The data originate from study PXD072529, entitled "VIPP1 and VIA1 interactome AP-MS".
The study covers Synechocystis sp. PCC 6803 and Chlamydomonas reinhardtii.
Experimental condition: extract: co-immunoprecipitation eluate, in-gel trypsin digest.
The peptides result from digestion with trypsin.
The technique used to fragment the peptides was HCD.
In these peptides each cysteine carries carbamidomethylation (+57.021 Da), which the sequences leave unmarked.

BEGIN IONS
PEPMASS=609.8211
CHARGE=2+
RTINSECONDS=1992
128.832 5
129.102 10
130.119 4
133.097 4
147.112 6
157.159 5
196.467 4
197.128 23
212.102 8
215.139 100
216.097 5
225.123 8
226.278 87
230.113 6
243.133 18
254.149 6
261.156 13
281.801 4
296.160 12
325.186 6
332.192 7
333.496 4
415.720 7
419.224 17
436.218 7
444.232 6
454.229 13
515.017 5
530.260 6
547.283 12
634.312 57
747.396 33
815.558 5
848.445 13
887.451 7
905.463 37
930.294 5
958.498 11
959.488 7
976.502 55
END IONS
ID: EIAGTISQSANK
Confidence: 99%
Bonds covered: 10 of 11
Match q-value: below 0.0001
Source protein: Prohibitin (CHLRE_02g088000v5, A8I8V6)
Observed mass: 1217.628 Da
Order not fixed by the main ion series: E1-I2
Peak labels:
* 147.112 = y1
* 261.156 = y2
* 332.192 = y3
* 419.224 = y4
* 547.283 = y5
* 634.312 = y6
* 747.396 = y7
* 848.445 = y8
* 905.463 = y9
* 976.502 = y10
* 243.133 = b2
* 887.451 = b9
* 129.102 = y1-H2O
* 530.260 = y5-NH3
* 415.720 = y8-H2O++
* 444.232 = y9-H2O++
* 225.123 = b2-H2O
* 296.160 = b3-H2O
* 454.229 = b5-H2O
* 215.139 = a2
* 212.102 = internal AGT-H2O
* 216.097 = internal SQ
* 230.113 = internal AGT